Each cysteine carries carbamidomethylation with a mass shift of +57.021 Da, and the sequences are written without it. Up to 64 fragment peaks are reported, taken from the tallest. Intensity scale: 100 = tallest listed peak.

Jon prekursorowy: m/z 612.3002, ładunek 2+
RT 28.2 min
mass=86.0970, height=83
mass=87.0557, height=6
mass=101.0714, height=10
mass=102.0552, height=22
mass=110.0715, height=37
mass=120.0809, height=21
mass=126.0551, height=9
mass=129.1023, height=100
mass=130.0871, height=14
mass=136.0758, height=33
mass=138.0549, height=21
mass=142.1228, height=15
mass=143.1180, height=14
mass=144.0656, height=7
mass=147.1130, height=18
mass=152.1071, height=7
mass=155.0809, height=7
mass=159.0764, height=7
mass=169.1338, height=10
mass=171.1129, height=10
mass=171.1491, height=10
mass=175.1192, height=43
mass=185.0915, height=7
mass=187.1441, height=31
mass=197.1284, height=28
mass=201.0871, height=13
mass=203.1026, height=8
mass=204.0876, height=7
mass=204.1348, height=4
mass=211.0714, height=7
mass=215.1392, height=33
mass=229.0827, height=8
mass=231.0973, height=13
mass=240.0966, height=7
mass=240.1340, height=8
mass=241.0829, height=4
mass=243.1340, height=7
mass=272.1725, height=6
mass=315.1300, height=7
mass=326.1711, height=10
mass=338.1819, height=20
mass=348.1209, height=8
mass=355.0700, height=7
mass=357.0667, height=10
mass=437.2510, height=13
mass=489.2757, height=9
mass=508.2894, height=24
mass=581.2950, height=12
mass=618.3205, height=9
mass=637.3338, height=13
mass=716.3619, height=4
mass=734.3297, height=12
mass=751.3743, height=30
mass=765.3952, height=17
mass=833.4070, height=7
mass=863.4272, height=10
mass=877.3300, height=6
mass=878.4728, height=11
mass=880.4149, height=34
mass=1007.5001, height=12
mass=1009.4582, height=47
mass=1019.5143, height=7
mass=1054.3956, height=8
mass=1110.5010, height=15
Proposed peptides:
1) LTEENEAVYR - 99%
Calculated mass: 1222.5830 Da
Error: +2.3 ppm
Intensity explained: 52%
Backbone bonds with an ion: 9 of 9
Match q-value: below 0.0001
Neutral mass: 1222.586 Da
Annotation:
86.0970 → immonium L/I
87.0557 → immonium N
102.0552 → immonium E
136.0758 → immonium Y
143.1180 → int. AV-CO
171.1129 → int. AV
175.1192 → y1+
187.1441 → a2+
197.1284 → b2-H2O+
201.0871 → int. EA
203.1026 → int. TE-CO
215.1392 → b2+
231.0973 → int. TE
315.1300 → int. NEA
326.1711 → b3-H2O+
338.1819 → y2+
437.2510 → y3+
508.2894 → y4+
637.3338 → y5+
751.3743 → y6+
880.4149 → y7+
1009.4582 → y8+
1110.5010 → y9+

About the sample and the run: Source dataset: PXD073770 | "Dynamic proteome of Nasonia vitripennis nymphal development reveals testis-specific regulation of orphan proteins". Organism: Nasonia vitripennis. The protease here was trypsin. The instrument was Q Exactive HF.